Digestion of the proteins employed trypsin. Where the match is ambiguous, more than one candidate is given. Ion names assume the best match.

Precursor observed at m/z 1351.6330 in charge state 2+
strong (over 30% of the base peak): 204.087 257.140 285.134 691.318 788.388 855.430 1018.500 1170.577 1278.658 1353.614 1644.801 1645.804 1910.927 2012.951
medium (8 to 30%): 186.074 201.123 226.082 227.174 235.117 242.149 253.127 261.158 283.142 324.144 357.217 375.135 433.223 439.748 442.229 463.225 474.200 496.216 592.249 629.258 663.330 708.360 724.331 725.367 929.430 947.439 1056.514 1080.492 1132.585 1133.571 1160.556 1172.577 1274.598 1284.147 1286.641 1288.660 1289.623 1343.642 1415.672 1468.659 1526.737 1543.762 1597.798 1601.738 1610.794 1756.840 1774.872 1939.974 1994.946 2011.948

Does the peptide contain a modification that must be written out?
None.

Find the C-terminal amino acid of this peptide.
Arginine, written R.

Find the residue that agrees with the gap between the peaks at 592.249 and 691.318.
Delta = 99.069; match: valine (V) (residue mass 99.068).

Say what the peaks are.
* 708.360 = y5
* 855.430 = y6 +F
* 1018.500 = y7 +Y
* 1278.658 = y9 +FI
* 1543.762 = y11 +QH
* 1644.801 = y12 +T
* 1910.927 = y14 +HE
* 2011.948 = y15 +T
* 285.134 = b2 +HF
* 592.249 = b5 +GSY
* 691.318 = b6 +V
* 929.430 = b8 +TH
* 1994.946 = b16
* 1526.737 = y11-NH3
* 1756.840 = y13-NH3
* 947.439 = y14-NH3++
* 1172.577 = y18-NH3++
* 1274.598 = y20-NH3++
* 324.144 = b3-H2O
* 257.140 = a2
* 474.200 = int YFY
* 496.216 = int HETQ
* 1645.804 = y12 M+1

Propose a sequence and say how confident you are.
HFGSYVTHETQHFIYFYLQER, good

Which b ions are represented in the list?
b2, b5, b6, b8 and b16.